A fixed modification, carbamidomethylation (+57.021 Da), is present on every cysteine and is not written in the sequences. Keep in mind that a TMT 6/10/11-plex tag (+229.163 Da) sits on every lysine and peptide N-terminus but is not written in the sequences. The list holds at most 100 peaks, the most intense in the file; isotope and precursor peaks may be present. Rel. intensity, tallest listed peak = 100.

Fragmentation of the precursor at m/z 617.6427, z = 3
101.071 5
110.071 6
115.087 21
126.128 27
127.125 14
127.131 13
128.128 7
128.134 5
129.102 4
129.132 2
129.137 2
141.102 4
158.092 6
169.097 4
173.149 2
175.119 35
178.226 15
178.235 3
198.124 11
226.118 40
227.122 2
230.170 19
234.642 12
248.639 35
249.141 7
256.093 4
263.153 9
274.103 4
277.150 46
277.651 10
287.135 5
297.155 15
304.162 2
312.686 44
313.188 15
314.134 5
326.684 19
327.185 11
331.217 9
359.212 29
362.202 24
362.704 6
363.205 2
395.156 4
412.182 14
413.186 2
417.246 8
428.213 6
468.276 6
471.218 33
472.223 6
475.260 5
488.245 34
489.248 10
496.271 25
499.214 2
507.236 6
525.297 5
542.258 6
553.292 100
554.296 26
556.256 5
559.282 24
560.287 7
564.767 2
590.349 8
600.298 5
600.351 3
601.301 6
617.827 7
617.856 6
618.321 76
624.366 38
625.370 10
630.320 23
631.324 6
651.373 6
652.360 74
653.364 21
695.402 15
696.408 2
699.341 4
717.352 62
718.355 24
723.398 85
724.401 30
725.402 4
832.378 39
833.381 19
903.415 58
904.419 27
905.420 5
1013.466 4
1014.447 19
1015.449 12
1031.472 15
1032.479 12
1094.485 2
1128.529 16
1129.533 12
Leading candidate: EHGVAPQADSAAPSER
Match confidence: 0.99
Close rivals: none found
Molecular formula: C74[13C]4H124N23[15N]O28
Calculated monoisotopic mass: 1849.9121 Da
Precursor error: -3.2 ppm
Intensity explained: 84%
Backbone bonds with an ion: 14 of 15
Order not shown by the fragments: P13-S14
Assignments: [(101.07, "Imm-Q"), (110.07, "Imm-H"), (126.13, "reporter ion"), (127.13, "reporter ion"), (127.13, "reporter ion"), (128.13, "reporter ion"), (128.13, "reporter ion"), (129.13, "reporter ion"), (129.14, "reporter ion"), (141.10, "internal-AP-CO"), (158.09, "y(1)-NH3"), (169.10, "internal-AP"), (175.12, "y(1)"), (198.12, "internal-PQ-CO"), (226.12, "internal-PQ"), (227.12, "internal-PQ isotope"), (230.17, "intact tag"), (248.64, "b(2)(2+)"), (249.14, "b(2)(2+) isotope"), (256.09, "internal-ADS-H2O"), (274.10, "internal-ADS"), (277.15, "b(3)(2+)"), (277.65, "b(3)(2+) isotope"), (287.14, "y(2)-NH3"), (297.16, "internal-APQ"), (304.16, "y(2)"), (314.13, "internal-PSE"), (326.68, "b(4)(2+)"), (327.19, "b(4)(2+) isotope"), (331.22, "a(1)"), (359.21, "b(1)"), (362.20, "b(5)(2+)"), (362.70, "b(5)(2+) isotope"), (363.21, "b(5)(2+) 2nd isotope"), (412.18, "internal-PQAD"), (413.19, "internal-PQAD isotope"), (468.28, "a(2)"), (471.22, "y(4)-NH3"), (472.22, "y(4)-NH3 isotope"), (488.25, "y(4)"), (489.25, "y(4) isotope"), (496.27, "b(2)"), (499.21, "internal-PQADS"), (507.24, "y(10)-H2O(2+)"), (525.30, "a(3)"), (542.26, "y(5)-NH3"), (553.29, "b(3)"), (554.30, "b(3) isotope"), (556.26, "y(11)-NH3(2+)"), (559.28, "y(5)"), (560.29, "y(5) isotope"), (564.77, "y(11)(2+)"), (624.37, "a(4)"), (625.37, "a(4) isotope"), (630.32, "y(6)"), (631.32, "y(6) isotope"), (652.36, "b(4)"), (653.36, "b(4) isotope"), (695.40, "a(5)"), (696.41, "a(5) isotope"), (699.34, "y(7)-H2O"), (717.35, "y(7)"), (718.36, "y(7) isotope"), (723.40, "b(5)"), (724.40, "b(5) isotope"), (725.40, "b(5) 2nd isotope"), (832.38, "y(8)"), (833.38, "y(8) isotope"), (903.42, "y(9)"), (904.42, "y(9) isotope"), (905.42, "y(9) 2nd isotope"), (1013.47, "y(10)-H2O"), (1014.45, "y(10)-NH3"), (1015.45, "y(10)-NH3 isotope"), (1031.47, "y(10)"), (1032.48, "y(10) isotope"), (1128.53, "y(11)"), (1129.53, "y(11) isotope")]

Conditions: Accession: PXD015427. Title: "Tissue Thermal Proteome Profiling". Origin (species): Rattus norvegicus. The peptides result from digestion with trypsin. Precursors were fragmented using HCD; instrument: Q Exactive.